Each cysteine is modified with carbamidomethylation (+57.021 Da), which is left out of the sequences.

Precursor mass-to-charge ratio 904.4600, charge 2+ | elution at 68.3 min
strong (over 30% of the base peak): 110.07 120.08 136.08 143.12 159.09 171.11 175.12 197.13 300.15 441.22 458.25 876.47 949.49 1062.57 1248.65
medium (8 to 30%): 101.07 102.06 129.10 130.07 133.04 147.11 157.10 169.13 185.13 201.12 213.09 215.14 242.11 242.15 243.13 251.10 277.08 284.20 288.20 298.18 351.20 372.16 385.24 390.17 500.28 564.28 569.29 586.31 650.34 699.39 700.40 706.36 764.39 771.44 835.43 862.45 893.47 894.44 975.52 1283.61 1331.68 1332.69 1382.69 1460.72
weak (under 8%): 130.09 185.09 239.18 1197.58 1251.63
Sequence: AVLEM(ox)WLSYLQPWR - very strong, 99%
Monoisotopic mass: 1806.9127 Da; Share of listed intensity explained: 53%; Backbone bonds with an ion: 10 of 13; Protein match: Sphingomyelin phosphodiesterase 4 (SMPD4, Q9NXE4); Species: Homo sapiens; Neutral mass: 1806.905 Da; Order taken from the database: A1-V2, E4-M5, P12-W13
Ions assigned:
949.49  y7+
458.25  y3+
175.12  y1+
171.11  b2+
1062.57  y8+
159.09  imm W
1248.65  y9+
136.08  imm Y
143.12  a2+
441.22  y3-NH3+
201.12  int. LS
862.45  y6+
699.39  y5+
586.31  y4+
390.17  int. LEM(ox)
101.07  imm Q
1460.72  y11-CH4SO+
215.14  int. LE-CO
277.08  int. EM(ox)
243.13  int. LE
242.15  int. LQ
251.10  int. SY
284.20  b3+
569.29  y4-NH3+
372.16  int. LEM(ox)-H2O
102.06  imm E

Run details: The specimen is from Homo sapiens. Sample conditions: material: ejaculated spermatozoa. Protease for the digest: trypsin. Spectra were acquired by HCD fragmentation.